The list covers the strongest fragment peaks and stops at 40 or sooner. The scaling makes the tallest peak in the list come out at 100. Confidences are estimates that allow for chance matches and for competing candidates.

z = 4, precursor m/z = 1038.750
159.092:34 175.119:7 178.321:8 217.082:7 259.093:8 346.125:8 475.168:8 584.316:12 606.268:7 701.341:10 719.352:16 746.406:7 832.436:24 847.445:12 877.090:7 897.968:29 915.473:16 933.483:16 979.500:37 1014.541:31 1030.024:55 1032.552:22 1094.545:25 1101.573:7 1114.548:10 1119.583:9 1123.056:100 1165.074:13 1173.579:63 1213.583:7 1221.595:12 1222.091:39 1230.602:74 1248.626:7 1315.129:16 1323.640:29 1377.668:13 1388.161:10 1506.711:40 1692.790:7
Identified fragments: 175.12: y1 +R, 746.41: y13^2, 847.45: y15^2 +CV, 897.97: y16^2 +T, 979.50: y17^2 +Y, 1030.02: y18^2 +T, 1094.55: y19^2 +E, 1123.06: y20^2 +G, 1173.58: y21^2 +T, 1230.60: y22^2 +N, 1323.64: y23^2 +W, 1388.16: y24^2 +E, 606.27: b5, 719.35: b6 +I, 832.44: b7 +L, 933.48: b8 +T, 1032.55: b9 +V, 1119.58: b10 +S, 1248.63: b11 +E, 1377.67: b12 +E, 1506.71: b13 +E, 1692.79: b14 +W, 584.32: y10-NH3^2, 1114.55: y20-NH3^2, 1165.07: y21-NH3^2, 1221.60: y22-H2O^2, 1222.09: y22-NH3^2, 1315.13: y23-NH3^2, 701.34: b6-H2O, 915.47: b8-H2O, 1014.54: b9-H2O, 1101.57: b10-H2O, 217.08: int(SE), 259.09: int(EE), 346.13: int(SEE), 475.17: int(SEEE), 159.09: W immonium
Proposed sequence: YFAHSILTVSEEEWNTGETYTCVVAHEALPNRVTER
Probability correct: 0.99
Chemical formula: C183H275N49O60S; Monoisotopic mass: 4150.9695 Da; Share of listed intensity explained: 97%; Backbone bonds with an ion: 19 of 35; From protein: Immunoglobulin heavy constant mu (IGHM, P01871); Observed mass: 4150.971 Da

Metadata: Biological source: Homo sapiens. Sample conditions: method: Orbitrap Fusion Lumos, trypsin digest, EThcD. For digestion, trypsin was used. MS2 fragmentation method: HCD.